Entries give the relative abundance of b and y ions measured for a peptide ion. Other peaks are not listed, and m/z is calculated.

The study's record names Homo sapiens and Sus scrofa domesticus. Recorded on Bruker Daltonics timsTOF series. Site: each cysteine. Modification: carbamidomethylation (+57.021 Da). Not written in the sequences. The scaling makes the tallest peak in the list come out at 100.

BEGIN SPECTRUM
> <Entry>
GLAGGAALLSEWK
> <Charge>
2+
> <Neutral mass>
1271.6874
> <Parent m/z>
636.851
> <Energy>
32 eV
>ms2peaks
299.17 , 100 = b4+
333.19 , 38 = y2+
356.19 , 75 = b5+
498.27 , 84 = b7+
549.27 , 79 = y4+
662.35 , 46 = y5+
775.43 , 73 = y6+
846.47 , 68 = y7+
917.51 , 77 = y8+
940.51 , 11 = b11+
974.53 , 88 = y9+
1031.55 , 11 = y10+
1102.59 , 11 = y11+
END SPECTRUM

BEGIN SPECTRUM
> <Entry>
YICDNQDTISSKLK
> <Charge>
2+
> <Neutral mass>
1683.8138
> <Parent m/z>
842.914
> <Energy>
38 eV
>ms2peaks
552.21 , 34 = b4+
562.36 , 100 = y5+
675.44 , 54 = y6+
776.49 , 76 = y7+
891.51 , 59 = y8+
909.34 , 37 = b7+
1019.57 , 65 = y9+
1133.62 , 27 = y10+
1408.67 , 9 = y12+
END SPECTRUM

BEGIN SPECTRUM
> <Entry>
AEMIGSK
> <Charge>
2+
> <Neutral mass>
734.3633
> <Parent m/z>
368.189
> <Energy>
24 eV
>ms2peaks
234.14 , 65 = y2+
291.17 , 73 = y3+
404.25 , 62 = y4+
535.29 , 100 = y5+
664.33 , 79 = y6+
END SPECTRUM

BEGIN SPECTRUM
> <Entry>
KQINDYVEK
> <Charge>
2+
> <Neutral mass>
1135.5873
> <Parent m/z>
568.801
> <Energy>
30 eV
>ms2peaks
276.16 , 24 = y2+
370.24 , 8 = b3+
538.29 , 50 = y4+
599.31 , 36 = b5+
653.31 , 8 = y5+
762.38 , 39 = b6+
767.36 , 85 = y6+
861.45 , 7 = b7+
880.44 , 100 = y7+
990.49 , 47 = b8+
1008.50 , 46 = y8+
END SPECTRUM

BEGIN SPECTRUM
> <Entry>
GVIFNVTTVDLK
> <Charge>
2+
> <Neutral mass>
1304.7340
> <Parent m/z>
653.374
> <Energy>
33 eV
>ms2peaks
375.22 , 53 = y3+
531.29 , 81 = b5+
575.34 , 65 = y5+
676.39 , 100 = y6+
775.46 , 39 = y7+
889.50 , 64 = y8+
1036.57 , 64 = y9+
END SPECTRUM

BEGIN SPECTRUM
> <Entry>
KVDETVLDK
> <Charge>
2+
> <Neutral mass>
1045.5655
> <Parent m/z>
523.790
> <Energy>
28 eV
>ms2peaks
262.14 , 50 = y2+
375.22 , 100 = y3+
573.29 , 87 = b5+
575.34 , 8 = y5+
672.36 , 44 = b6+
704.38 , 56 = y6+
785.44 , 85 = b7+
819.41 , 38 = y7+
900.47 , 53 = b8+
918.48 , 94 = y8+
END SPECTRUM